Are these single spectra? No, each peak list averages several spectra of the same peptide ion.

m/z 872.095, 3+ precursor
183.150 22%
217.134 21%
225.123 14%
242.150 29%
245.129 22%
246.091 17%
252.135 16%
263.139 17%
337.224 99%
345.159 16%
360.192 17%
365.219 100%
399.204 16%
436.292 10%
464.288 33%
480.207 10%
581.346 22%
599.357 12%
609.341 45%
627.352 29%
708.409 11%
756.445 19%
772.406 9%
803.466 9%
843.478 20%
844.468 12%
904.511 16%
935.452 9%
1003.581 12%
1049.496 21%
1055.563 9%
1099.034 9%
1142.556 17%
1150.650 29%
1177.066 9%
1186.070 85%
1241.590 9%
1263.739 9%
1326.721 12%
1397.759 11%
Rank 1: IQSSVTTRPDIS[Oxidation]QSYWTVWGMR [0.60]
Matched peaks:
- b2-NH3, 225.123
- b2, 242.150
- y7, 935.452

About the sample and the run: The origin of the sample is Escherichia coli. Peptide fragmentation: HCD.